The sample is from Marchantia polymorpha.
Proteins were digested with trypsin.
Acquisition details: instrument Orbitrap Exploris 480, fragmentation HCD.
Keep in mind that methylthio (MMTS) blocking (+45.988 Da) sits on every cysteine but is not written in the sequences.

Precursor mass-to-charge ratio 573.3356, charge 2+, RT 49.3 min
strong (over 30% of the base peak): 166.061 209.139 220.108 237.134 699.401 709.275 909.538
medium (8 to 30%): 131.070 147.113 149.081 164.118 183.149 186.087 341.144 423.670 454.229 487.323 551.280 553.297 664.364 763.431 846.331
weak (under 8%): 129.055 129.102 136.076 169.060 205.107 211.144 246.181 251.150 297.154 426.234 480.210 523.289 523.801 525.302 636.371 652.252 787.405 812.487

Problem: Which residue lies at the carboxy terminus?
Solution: Lysine (K).

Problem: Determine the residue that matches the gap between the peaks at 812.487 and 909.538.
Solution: Peak-to-peak difference 97.051; matches proline (P), residue mass 97.053.

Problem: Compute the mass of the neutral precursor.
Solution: It is 1144.657 Da, since (m/z − 1.00728) × 2 gives that value.

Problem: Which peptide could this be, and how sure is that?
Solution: VHPLPDGALVK
Match probability: 0.99
Also possible: none in contention

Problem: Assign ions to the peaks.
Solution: y1-H2O (129.102) | y1 (147.113) | int(PL-CO) (183.149) | a2 (209.139) | int(PL) (211.144) | b2 (237.134) | y2 (246.181) | int(PDGA) (341.144) | int(PDGAL) (454.229) | y5 (487.323) | y10 2+ (523.801) | int(PLPDGA) (551.280) | int(PDGALV) (553.297) | y7 (699.401) | b8 (787.405) | y8 (812.487) | y9 (909.538)

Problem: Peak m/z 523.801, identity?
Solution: Assignment for m/z 523.801: y10 2+, i.e. the last 10 residues (HPLPDGALVK), charge 2+.

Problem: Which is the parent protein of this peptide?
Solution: Remorin C-terminal domain-containing protein (AXG93_2139s1260, A0A176WLS9), residues 682 to 692 (other genes whose proteins hold it: 1).

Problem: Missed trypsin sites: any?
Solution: No site was missed.

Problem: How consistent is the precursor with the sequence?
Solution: Calculation gives m/z 573.3375, hence an error of -3.3 ppm.